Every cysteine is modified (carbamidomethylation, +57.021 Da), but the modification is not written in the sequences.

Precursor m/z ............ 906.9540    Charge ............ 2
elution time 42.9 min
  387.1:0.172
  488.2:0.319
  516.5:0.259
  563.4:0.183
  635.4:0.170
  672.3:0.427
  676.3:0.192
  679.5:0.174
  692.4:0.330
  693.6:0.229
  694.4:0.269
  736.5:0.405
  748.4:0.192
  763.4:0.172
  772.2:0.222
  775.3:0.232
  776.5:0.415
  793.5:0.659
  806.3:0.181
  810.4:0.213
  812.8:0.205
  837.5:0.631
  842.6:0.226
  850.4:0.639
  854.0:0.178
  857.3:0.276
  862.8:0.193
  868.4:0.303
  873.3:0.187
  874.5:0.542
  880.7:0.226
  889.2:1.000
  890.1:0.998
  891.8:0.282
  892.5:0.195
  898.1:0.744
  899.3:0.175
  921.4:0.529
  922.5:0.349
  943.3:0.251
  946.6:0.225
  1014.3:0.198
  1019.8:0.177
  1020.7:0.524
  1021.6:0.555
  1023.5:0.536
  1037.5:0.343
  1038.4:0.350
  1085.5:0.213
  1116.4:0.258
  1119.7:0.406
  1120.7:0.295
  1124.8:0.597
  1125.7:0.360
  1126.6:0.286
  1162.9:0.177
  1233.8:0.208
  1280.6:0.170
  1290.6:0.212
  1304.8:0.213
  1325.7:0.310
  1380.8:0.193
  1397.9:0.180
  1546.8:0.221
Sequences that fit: {"EHGADALVVASAGFTPDR": "90%"}
Modifications: none
Elemental formula: C78H121N23O27
Theoretical neutral mass: 1811.8802 Da
Error: +7.3 ppm
Intensity explained: 37%
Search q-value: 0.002
Source protein: Leucine-binding protein domain-containing protein (ACA1_279470, L8H749)
Taxon: Acanthamoeba castellanii
Precursor neutral mass: 1811.893 Da
Cleavage: one end was not made by the enzyme
Fragment assignments:
- y3, 387.1
- y4, 488.2
- y5, 635.4
- y6, 692.4
- y7, 763.4
- y8, 850.4
- y9, 921.4
- y10, 1020.7
- y11, 1119.7
- y16, 1546.8
- y17^2+, 842.6
- b7, 694.4
- b8, 793.5
- b9, 892.5
- b14, 1325.7
- b6-18, 563.4
- b7-18, 676.3
- b8-18, 775.3
- b9-18, 874.5
- prec-18^2+, 898.1
- y9 13C, 922.5
- y11 13C, 1120.7

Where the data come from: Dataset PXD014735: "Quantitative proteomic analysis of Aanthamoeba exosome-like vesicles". This sample is of Acanthamoeba castellanii origin. Recorded for this sample: strain: ATCC 30010; material: extracellular vesicles from culture supernatant; medium: PYG medium (proteose peptone yeast extract glucose); extract: exosome-like vesicle protein, trypsin digest, desalted. Proteins were subjected to digestion with trypsin. Acquisition: CID on LTQ Orbitrap. Fragment m/z values are accurate only to about 0.5.